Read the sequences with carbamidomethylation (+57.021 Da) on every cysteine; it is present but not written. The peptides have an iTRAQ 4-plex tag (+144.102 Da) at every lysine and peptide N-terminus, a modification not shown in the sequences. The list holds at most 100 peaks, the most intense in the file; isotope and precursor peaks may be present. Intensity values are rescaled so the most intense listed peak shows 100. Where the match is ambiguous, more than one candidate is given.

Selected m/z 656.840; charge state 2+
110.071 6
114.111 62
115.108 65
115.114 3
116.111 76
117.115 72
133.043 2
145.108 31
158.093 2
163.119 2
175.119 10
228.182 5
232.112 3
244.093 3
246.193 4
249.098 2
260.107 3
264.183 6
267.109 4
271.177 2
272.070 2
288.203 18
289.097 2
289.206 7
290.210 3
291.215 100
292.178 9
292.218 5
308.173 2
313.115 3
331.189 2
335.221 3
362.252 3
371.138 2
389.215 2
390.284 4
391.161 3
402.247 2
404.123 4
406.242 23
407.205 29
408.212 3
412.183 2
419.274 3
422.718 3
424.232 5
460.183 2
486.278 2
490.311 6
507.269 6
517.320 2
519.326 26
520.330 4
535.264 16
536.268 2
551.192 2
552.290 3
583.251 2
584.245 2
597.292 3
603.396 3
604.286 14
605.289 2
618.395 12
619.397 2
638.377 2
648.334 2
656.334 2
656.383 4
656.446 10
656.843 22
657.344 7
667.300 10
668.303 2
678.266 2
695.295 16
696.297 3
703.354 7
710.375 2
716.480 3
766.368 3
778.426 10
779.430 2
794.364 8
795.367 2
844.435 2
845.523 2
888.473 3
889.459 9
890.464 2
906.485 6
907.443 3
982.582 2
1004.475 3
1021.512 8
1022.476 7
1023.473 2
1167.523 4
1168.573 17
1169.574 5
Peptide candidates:
- FDQCVLDK - 90%
Modifications: only the fixed ones
Formula: C52[13C]6H93N13[15N]2O17S
Calculated monoisotopic mass: 1311.6737 Da
Intensity explained: 77%
Bonds covered: 7 of 7
Taxon: Mus musculus
Identified fragments: 114.11 reporter ion, 115.11 reporter ion, 115.11 reporter ion, 116.11 reporter ion, 117.12 reporter ion, 133.04 immonium C(cam), 145.11 intact tag, 232.11 internal CV-28, 244.09 internal DQ, 260.11 internal CV, 264.18 a1, 289.10 internal QC, 291.22 y1, 292.18 b1, 292.22 y1 M+1, 389.22 y2-17, 404.12 internal DQC, 406.24 y2, 407.21 b2, 408.21 b2 M+1, 507.27 a3, 519.33 y3, 520.33 y3 M+1, 535.26 b3, 536.27 b3 M+1, 618.40 y4, 619.40 y4 M+1, 648.33 prec-17^2+, 656.84 prec^2+, 657.34 prec^2+ M+1, 667.30 a4, 668.30 a4 M+1, 678.27 b4-17, 695.30 b4, 696.30 b4 M+1, 766.37 a5, 778.43 y5, 779.43 y5 M+1, 794.36 b5, 795.37 b5 M+1, 888.47 y6-18, 889.46 y6-17, 890.46 y6-17 M+1, 906.49 y6, 907.44 b6, 1021.51 y7, 1022.48 b7, 1023.47 b7 M+1

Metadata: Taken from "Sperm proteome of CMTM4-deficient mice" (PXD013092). The origin of the sample is Mus musculus. Peptides were generated by digestion with trypsin. Instrument = Q Exactive.